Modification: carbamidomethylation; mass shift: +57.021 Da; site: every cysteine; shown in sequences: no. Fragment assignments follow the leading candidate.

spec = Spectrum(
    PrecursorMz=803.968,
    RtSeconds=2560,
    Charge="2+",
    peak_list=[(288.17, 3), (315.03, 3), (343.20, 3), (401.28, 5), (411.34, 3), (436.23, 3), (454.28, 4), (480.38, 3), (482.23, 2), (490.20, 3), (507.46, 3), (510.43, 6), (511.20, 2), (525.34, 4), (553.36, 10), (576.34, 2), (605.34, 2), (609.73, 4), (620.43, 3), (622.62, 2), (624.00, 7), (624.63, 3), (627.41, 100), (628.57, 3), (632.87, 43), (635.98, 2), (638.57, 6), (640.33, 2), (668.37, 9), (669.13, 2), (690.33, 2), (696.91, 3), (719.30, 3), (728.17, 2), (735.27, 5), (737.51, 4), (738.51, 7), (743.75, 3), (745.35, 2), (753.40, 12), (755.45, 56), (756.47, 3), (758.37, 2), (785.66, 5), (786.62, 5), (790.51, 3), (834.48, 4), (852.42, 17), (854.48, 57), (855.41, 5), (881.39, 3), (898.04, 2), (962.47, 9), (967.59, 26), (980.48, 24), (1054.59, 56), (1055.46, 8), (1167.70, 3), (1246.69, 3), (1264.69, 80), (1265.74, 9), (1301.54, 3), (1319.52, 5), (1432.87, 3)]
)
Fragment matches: 288.17: y2, 401.28: y3, 627.41: y5, 755.45: y6, 854.48: y7, 967.59: y8, 1054.59: y9, 1167.70: y10, 1264.69: y11, 632.87: y11 2+, 668.37: y12 2+, 696.91: y13 2+, 343.20: b4, 553.36: b6, 640.33: b7, 753.40: b8, 852.42: b9, 980.48: b10, 1432.87: b14, 737.51: y6-H2O, 1246.69: y11-H2O, 834.48: b9-H2O, 962.47: b10-H2O, 525.34: a6, 628.57: y5 isotope, 756.47: y6 isotope, 855.41: y7 isotope, 1055.46: y9 isotope, 1265.74: y11 isotope
Candidates:
1. VN(deam)GAPLSLVQPEILR - 98%
Modified residues: deamidation on N2
Chemical formula: C72H123N19O22
Theoretical neutral mass: 1605.9090 Da
Bond coverage: 12 of 14
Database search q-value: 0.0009
Neutral mass: 1605.921 Da

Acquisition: Digested with trypsin. MS instrument: LTQ Orbitrap. Fragment m/z values are accurate only to about 0.5.